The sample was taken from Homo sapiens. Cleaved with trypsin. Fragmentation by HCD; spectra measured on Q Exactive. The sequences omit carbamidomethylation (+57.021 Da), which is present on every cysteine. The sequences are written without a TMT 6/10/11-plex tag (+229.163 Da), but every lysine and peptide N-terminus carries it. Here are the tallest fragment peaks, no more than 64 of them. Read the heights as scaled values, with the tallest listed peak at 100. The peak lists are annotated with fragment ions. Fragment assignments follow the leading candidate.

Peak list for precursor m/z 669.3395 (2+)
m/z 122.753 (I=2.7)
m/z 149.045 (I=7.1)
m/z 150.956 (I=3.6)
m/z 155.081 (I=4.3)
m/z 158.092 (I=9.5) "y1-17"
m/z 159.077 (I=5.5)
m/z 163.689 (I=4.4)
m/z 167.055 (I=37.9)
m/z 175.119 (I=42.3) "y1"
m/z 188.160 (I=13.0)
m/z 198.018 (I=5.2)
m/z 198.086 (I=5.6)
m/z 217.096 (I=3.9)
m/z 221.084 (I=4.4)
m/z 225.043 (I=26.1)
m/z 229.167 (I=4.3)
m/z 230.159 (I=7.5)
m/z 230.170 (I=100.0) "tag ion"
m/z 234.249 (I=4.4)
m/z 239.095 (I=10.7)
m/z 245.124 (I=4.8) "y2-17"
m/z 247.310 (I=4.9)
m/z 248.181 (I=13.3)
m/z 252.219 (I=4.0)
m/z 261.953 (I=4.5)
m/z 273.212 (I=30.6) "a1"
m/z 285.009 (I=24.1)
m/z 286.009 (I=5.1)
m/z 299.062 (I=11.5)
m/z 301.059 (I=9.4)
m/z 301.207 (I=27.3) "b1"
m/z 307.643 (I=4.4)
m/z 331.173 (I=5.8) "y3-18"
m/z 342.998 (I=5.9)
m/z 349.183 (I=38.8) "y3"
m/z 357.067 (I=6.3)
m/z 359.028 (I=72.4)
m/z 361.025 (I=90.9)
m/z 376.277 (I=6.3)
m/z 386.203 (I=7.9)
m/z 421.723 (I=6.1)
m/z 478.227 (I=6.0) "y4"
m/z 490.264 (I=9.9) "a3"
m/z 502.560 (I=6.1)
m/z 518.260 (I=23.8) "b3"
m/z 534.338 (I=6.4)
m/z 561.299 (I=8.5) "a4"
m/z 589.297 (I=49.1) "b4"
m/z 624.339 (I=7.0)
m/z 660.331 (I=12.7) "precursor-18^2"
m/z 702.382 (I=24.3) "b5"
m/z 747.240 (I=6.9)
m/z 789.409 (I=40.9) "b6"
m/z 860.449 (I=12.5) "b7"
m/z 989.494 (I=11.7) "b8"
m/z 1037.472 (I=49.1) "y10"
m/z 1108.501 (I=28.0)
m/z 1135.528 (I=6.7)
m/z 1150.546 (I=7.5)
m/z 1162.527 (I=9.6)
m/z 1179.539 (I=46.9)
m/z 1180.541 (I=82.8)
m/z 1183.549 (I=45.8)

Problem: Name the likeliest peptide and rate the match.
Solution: AGCALSAESSR [very high, 99%]

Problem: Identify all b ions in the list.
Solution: b1, b3, b4, b5, b6, b7 and b8.

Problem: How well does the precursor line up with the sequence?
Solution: With a calculated m/z of 669.3377, the error comes to +2.7 ppm.